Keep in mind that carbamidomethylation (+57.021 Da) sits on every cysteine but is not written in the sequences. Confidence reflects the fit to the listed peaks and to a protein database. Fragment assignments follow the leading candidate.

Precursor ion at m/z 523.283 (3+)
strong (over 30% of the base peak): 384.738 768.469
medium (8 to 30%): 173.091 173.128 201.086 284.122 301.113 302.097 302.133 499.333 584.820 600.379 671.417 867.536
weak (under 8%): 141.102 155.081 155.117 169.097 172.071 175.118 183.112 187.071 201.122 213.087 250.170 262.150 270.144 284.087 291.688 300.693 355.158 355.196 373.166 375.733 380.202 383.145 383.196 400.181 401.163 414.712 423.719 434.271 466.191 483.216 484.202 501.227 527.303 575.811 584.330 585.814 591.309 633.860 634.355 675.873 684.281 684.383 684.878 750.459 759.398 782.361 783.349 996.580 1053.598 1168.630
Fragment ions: 141.102 is int. PA-CO, 169.097 is int. PA, 172.071 is int. NG, 173.091 is a2, 173.128 is int. TV-CO, 175.118 is y1, 183.112 is int. TV-H2O, 187.071 is int. GE, 201.086 is b2, 201.122 is int. TV, 250.170 is y4^2, 270.144 is int. PAT, 284.122 is b3-H2O, 291.688 is y5-H2O^2, 300.693 is y5^2, 301.113 is int. NGE, 302.133 is b3, 375.733 is y7-H2O^2, 384.738 is y7^2, 400.181 is int. VNGE, 434.271 is y8^2, 499.333 is y4, 527.303 is y10^2, 575.811 is y11-NH3^2, 584.330 is y11^2, 600.379 is y5, 633.860 is y12^2, 671.417 is y6, 675.873 is y13-NH3^2, 684.281 is b7-NH3, 684.383 is y13^2, 750.459 is y7-H2O, 768.469 is y7, 782.361 is b8-H2O, 783.349 is b8-NH3, 867.536 is y8, 996.580 is y9, 1053.598 is y10
Candidate: AETVNGEVPATPVKR (99%)
Modifications: none | Elemental formula: C67H114N20O23 | Calculated monoisotopic mass: 1566.8366 Da | Share of listed intensity explained: 77% | Protein: RELT-like protein 1 (RELL1, Q8IUW5) | Order taken from the database: A1-E2, P12-K14

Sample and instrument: Sample: Homo sapiens. Tandem mass spectra were obtained by HCD.